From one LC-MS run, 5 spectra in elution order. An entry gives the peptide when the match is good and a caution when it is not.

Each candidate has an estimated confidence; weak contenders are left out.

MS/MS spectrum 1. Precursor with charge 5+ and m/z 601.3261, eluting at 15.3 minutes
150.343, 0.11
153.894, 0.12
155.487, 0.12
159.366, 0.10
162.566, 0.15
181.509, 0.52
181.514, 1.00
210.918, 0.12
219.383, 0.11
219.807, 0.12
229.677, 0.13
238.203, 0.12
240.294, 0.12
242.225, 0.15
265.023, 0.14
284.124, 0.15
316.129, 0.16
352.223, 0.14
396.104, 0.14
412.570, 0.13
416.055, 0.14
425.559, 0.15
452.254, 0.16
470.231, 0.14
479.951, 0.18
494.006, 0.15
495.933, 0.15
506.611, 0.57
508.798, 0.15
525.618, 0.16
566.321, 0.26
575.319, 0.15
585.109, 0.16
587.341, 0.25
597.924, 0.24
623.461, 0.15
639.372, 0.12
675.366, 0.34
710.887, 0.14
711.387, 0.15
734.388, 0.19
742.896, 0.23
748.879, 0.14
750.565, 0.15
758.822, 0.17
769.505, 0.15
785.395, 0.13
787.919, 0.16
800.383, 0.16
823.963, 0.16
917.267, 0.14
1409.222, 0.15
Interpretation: no reliable match

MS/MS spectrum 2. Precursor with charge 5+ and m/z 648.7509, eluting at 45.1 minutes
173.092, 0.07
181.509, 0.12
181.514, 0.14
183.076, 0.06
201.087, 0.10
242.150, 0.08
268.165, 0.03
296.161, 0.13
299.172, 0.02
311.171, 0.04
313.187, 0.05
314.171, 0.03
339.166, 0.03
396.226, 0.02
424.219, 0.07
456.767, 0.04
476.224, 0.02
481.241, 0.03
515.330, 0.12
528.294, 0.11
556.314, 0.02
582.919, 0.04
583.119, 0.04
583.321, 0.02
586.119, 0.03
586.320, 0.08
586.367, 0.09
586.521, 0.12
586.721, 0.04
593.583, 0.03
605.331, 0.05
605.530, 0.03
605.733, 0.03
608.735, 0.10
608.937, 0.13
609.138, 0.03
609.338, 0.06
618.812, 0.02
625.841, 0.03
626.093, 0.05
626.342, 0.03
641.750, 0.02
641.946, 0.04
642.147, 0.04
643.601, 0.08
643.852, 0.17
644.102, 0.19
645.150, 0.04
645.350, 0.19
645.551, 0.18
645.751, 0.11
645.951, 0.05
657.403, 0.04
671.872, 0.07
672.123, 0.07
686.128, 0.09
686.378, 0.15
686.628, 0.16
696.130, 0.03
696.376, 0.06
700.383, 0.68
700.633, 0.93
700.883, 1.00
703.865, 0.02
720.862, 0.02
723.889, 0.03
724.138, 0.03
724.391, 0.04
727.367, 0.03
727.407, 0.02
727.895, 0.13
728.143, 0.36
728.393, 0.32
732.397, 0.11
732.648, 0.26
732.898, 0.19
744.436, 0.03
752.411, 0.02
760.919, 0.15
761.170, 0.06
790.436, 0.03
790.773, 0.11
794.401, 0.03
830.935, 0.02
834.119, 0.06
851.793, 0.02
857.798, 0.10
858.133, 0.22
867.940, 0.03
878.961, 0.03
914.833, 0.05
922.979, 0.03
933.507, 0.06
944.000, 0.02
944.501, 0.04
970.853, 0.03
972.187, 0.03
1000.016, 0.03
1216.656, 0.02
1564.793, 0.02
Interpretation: EALQGGIAMFLALARDDRAAEKPASAAGAVLR (prob. 90%)
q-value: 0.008
Protein: Cilia- and flagella-associated protein 46 (CFAP46, A8ICS9)
Annotated peaks: {"173.092": "a2", "183.076": "b2-18", "201.087": "b2", "296.161": "b3-18", "314.171": "b3", "424.219": "b4-18", "456.767": "y10(2+)", "481.241": "b5-18", "515.330": "y5", "528.294": "y16(3+)", "586.119": "y29(5+)", "586.320": "y29(5+) M+1", "586.367": "y6", "586.521": "y29(5+) M+2", "586.721": "y29(5+) M+3", "608.735": "y30(5+)", "608.937": "y30(5+) M+1", "609.138": "y30(5+) M+2", "609.338": "y30(5+) M+3", "645.150": "p-18(5+)", "645.350": "p-17(5+)", "645.551": "p-17(5+) M+1", "645.751": "p-17(5+) M+2", "645.951": "p-17(5+) M+3", "657.403": "y7", "727.407": "y8-17", "744.436": "y8", "790.436": "y23(3+)", "834.119": "y24(3+)", "857.798": "y25(3+)", "858.133": "y25(3+) M+1", "933.507": "y28(3+)"}

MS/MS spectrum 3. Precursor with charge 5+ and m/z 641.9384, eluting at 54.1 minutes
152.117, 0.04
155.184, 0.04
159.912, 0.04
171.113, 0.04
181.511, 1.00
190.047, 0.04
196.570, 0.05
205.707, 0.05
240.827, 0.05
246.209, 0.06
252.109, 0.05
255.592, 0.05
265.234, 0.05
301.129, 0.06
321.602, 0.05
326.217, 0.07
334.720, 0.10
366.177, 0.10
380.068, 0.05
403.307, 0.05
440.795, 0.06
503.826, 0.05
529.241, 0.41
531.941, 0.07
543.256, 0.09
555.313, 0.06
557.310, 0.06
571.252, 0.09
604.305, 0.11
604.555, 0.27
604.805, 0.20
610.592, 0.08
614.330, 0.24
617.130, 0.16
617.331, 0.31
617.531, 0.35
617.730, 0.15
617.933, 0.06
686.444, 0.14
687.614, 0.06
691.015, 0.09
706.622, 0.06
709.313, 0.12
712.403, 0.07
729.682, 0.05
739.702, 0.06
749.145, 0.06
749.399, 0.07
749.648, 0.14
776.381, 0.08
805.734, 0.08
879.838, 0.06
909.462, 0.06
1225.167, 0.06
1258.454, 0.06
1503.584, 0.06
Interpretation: no reliable match

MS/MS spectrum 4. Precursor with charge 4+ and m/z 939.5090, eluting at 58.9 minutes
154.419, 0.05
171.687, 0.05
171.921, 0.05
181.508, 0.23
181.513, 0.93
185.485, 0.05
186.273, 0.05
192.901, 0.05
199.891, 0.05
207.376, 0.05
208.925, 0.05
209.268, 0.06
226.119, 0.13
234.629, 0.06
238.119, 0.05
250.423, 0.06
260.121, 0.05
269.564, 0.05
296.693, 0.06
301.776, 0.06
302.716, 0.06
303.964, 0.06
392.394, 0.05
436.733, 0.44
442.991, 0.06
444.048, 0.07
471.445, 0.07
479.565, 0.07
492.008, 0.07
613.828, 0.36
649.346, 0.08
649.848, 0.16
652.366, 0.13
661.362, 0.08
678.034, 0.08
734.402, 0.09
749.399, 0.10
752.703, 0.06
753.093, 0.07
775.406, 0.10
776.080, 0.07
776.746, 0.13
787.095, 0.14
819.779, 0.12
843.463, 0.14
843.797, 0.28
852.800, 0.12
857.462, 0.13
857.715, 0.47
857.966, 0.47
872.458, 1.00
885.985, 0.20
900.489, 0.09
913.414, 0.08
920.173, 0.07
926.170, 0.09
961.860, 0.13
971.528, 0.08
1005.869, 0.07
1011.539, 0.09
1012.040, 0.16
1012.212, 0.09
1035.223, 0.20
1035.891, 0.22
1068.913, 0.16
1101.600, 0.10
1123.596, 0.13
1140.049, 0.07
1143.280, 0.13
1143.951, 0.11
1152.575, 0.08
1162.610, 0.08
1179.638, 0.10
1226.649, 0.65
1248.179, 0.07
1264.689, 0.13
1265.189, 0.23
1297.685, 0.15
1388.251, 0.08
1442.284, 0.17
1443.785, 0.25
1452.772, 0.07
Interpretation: RPLPGGPLQLTGVITAVTADESAAAAAGGGTPGGKRPPVM[Oxidation] (prob. 35%); none of these (prob. 65%)
Annotated peaks: {"613.828": "y13(2+)", "649.346": "y14(2+)", "900.489": "y39(4+)", "1226.649": "y13", "1297.685": "y14"}

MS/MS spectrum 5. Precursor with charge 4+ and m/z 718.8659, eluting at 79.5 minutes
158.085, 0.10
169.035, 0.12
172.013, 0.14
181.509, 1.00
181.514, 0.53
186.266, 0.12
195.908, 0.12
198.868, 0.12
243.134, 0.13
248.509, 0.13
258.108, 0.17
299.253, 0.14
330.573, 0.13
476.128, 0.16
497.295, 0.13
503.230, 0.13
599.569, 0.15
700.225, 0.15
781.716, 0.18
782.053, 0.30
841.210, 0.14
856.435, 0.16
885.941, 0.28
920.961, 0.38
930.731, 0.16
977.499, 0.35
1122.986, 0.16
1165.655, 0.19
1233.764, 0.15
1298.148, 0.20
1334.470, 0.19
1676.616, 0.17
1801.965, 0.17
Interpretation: AAGATMTPEQLEKLAGEAALMQELASLGA (prob. 60%); none of these (prob. 40%)
Annotated peaks: {"503.230": "b6", "920.961": "b19(2+)", "977.499": "b20(2+)", "1298.148": "b26-18(2+)", "1801.965": "y18"}

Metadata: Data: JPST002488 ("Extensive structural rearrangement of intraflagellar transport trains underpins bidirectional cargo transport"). The sample derives from Chlamydomonas reinhardtii. The study determines the structure of retrograde intraflagellar transport trains in Chlamydomonas cilia using cryo-electron tomography and in situ cross-linking mass spectrometry. Cilia from a temperature-sensitive dynein-2 mutant, shifted to the restrictive temperature to enrich retrograde trains, were cross-linked with DSSO during deciliation. Size-exclusion fractions of the digest were analysed by LC-MS in two independent preparations. Peptides were produced with trypsin as the protease. Measured on Orbitrap Eclipse.